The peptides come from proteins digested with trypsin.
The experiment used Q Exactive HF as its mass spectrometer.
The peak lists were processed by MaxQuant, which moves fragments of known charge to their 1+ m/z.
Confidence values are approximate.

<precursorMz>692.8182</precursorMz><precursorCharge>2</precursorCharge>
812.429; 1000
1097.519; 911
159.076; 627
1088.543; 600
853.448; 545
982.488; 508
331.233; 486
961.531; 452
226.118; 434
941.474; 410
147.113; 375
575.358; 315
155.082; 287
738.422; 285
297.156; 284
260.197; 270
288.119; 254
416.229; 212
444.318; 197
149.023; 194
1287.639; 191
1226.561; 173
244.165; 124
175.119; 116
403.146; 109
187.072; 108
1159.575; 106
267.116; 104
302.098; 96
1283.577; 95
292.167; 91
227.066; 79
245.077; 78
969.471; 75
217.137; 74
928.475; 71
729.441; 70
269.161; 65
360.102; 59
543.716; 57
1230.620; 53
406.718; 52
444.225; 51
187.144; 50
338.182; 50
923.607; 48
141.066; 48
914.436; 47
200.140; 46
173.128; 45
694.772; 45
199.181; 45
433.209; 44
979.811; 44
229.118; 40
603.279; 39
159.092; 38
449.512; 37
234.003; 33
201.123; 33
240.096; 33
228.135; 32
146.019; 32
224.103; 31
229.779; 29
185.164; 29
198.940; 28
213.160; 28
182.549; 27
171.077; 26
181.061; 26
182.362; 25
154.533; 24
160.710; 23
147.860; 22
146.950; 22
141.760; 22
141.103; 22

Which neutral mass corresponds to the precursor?
1383.622 Da, calculated as (m/z − 1.00728) × 2.

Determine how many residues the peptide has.
Residue count: 12.

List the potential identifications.
TGEDEDYMLALK
Match confidence: 0.99

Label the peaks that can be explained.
[(147.11, "y1"), (260.20, "y2"), (331.23, "y3"), (444.32, "y4"), (575.36, "y5"), (738.42, "y6"), (853.45, "y7"), (982.49, "y8"), (1097.52, "y9"), (1226.56, "y10"), (1283.58, "y11"), (159.08, "b2"), (288.12, "b3"), (403.15, "b4"), (141.07, "b2-H2O"), (187.07, "int GE"), (227.07, "int ED-H2O"), (245.08, "int ED"), (302.10, "int GED"), (360.10, "int DED")]

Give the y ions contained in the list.
y1, y2, y3, y4, y5, y6, y7, y8, y9, y10 and y11.

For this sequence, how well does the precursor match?
The theoretical value, m/z 692.8187, yields a relative error of -0.7 ppm.